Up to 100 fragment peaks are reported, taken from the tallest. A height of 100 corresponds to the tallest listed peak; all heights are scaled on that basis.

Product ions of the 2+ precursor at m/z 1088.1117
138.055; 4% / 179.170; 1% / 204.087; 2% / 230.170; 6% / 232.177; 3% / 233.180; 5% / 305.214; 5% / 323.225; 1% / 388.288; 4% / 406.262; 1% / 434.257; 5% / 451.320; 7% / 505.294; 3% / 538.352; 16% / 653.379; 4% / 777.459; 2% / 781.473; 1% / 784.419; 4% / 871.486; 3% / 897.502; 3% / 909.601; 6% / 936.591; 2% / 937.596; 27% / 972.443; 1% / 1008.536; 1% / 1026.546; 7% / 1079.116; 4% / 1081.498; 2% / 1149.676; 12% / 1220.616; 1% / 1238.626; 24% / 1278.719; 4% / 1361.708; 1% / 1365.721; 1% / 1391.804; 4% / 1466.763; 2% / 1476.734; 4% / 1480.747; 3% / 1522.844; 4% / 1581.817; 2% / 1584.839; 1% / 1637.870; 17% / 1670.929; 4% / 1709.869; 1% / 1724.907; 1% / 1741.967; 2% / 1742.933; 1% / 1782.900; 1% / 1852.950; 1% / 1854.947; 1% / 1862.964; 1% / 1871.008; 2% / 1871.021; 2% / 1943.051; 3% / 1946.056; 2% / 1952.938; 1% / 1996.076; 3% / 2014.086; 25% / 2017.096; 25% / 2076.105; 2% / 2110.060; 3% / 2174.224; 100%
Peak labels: y1 = 451.320 | y2 = 538.352 | y3 = 653.379 | y4 = 784.419 | y5 = 897.502 | y6 = 1026.546 | y8 = 1238.626 | y9 = 1670.929 | y10 = 1741.967 | y10 2+ = 871.486 | b1 = 434.257 | b2 = 505.294 | b3 = 937.596 | b5 = 1149.676 | b6 = 1278.719 | b7 = 1391.804 | b8 = 1522.844 | b9 = 1637.870 | b10 = 1724.907 | y6-H2O = 1008.536 | y8-H2O = 1220.616 | a1 = 406.262 | a3 = 909.601 | whole tag = 305.214
Matches:
* (tmtpro)-EAK(tmtpro)PDELMDSK(tmtpro) (near certain, 99%)
Precursor error: +0.6 ppm; Intensity explained: 42%; Cleavages seen: 9 of 10; Organism: Rattus norvegicus; Neutral mass: 2174.209 Da

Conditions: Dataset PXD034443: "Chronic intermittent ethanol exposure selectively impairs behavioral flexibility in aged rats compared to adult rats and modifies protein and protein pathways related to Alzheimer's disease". The sample was taken from Rattus norvegicus. The sample: material: hippocampus; time: aged (70 weeks old at start); tmt mix: ethanol gavage and water gavage rats; fraction: 21. The protease here was trypsin. Data were collected on Q Exactive HF.